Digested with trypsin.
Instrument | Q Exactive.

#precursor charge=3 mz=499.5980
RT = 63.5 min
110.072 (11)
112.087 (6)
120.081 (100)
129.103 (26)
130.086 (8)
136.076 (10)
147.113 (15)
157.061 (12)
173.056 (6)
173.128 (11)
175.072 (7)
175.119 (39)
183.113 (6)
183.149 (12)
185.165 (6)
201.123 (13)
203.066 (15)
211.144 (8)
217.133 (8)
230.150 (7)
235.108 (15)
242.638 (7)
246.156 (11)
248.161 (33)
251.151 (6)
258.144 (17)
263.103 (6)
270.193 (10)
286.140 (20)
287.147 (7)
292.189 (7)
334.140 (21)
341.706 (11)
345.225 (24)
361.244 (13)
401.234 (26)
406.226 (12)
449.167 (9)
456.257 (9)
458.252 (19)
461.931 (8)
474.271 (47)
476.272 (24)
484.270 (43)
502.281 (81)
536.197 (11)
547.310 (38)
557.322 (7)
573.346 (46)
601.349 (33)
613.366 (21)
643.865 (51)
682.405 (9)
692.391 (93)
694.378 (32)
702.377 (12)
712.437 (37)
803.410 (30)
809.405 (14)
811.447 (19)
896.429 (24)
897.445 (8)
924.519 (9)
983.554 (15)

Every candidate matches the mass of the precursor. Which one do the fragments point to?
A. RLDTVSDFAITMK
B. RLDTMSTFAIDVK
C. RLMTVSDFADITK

Answer: C
Match counts for b and y ions: 2 for A, 3 for B and 14 for C.

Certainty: almost certain
Ions assigned:
m/z 112.087: R-NH3 immonium
m/z 120.081: F immonium
m/z 129.103: y1-H2O
m/z 130.086: y1-NH3
m/z 147.113: y1
m/z 175.072: internal SD-CO
m/z 201.123: b3++
m/z 203.066: internal SD
m/z 230.150: y2-H2O
m/z 235.108: internal DF-CO
m/z 242.638: b4-H2O++
m/z 248.161: y2
m/z 263.103: internal DF
m/z 270.193: b2
m/z 334.140: internal DFA
m/z 361.244: y3
m/z 401.234: b3
m/z 449.167: internal DFAD
m/z 476.272: y4
m/z 484.270: b4-H2O
m/z 502.281: b4
m/z 547.310: y5
m/z 601.349: b5
m/z 694.378: y6
m/z 803.410: b7
m/z 809.405: y7
m/z 896.429: y8
Probably co-isolated: LPFRPLAEVEVAR (3+), giving y1 175.119, b2 211.144, y2 246.156, y3 345.225, y4 474.271, y6 702.377, y9 983.554